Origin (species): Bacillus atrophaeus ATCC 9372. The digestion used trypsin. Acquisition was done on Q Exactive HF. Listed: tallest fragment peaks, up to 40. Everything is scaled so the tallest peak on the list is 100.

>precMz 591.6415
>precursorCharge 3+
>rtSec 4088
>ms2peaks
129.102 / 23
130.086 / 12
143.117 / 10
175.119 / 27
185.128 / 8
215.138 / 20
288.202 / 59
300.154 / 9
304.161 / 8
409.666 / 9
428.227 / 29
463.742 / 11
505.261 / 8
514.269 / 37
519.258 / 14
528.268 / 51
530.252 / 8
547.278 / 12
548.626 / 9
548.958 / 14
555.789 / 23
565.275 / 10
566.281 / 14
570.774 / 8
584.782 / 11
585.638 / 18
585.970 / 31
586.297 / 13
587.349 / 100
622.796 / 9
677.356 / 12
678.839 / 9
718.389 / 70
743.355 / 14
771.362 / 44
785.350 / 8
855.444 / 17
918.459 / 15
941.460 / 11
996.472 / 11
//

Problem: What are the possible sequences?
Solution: ELRDKFEHMGIEIR - 99%

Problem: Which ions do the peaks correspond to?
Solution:
m/z 175.119: y1
m/z 288.202: y2
m/z 587.349: y5
m/z 718.389: y6
m/z 855.444: y7
m/z 428.227: y7^2
m/z 566.281: y9^2
m/z 548.626: y13^3
m/z 514.269: b4
m/z 918.459: b7
m/z 528.268: b8^2
m/z 678.839: b11^2
m/z 743.355: b12^2
m/z 519.258: b8-H2O^2
m/z 584.782: b9-H2O^2
m/z 215.138: a2
m/z 585.638: precursor-H2O^3
m/z 585.970: precursor-NH3^3
m/z 300.154: int GIE
m/z 548.958: y13^3 M+1